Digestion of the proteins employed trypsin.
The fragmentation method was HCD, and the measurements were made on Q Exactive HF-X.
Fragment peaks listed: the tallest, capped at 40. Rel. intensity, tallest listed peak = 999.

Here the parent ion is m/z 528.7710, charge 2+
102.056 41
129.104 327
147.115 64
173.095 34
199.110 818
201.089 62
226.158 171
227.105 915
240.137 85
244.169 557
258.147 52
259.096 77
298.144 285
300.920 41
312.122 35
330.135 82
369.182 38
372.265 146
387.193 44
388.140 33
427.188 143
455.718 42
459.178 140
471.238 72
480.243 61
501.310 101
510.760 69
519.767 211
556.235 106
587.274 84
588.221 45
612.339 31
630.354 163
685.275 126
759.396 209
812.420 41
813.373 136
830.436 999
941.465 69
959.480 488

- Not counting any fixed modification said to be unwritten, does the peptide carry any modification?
  No, nothing to report.

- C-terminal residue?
  The residue is lysine (K).

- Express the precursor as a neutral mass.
  Neutral mass = 2 × (m/z − 1.00728) = 1055.527 Da.

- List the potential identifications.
  PEAEEEKPK
Certainty: 99%
Also possible: none in contention

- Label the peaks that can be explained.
  830.436 [y7] | 227.105 [b2] | 199.110 [a2] | 244.169 [y2] | 959.480 [y8] | 129.104 [y1-H2O] | 298.144 [b3] | 519.767 [parent-H2O++] | 759.396 [y6] | 226.158 [y2-H2O] | 630.354 [y5] | 372.265 [y3] | 427.188 [b4] | 459.178 [EAEE internal] | 813.373 [b7] | 685.275 [b6] | 556.235 [b5] | 501.310 [y4] | 240.137 [EK-H2O internal] | 330.135 [EAE internal] | 259.096 [EE internal] | 471.238 [y8-H2O++] | 941.465 [y8-H2O] | 147.115 [y1] | 201.089 [EA internal] | 480.243 [y8++] | 258.147 [EK internal] | 387.193 [EEK internal] | 455.718 [b8++] | 812.420 [y7-H2O] | 102.056 [E immonium] | 369.182 [EEK-H2O internal] | 312.122 [EAE-H2O internal] | 173.095 [EA-CO internal] | 388.140 [EEE internal] | 612.339 [y5-H2O]

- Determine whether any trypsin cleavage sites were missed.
  None present.

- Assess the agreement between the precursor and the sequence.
  Calculated m/z: 528.7640; error: +13.2 ppm.

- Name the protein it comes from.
  PTS system mannose-specific EIIAB component (C122C_1463, A0ABP2B7J4, Leuconostoc gasicomitatum), residues 130 to 138; the same sequence is also encoded elsewhere (other genes: 1).

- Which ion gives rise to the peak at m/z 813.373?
  At m/z 813.373 the ion is b7, which denotes the first 7 residues (PEAEEEK), charge 1+.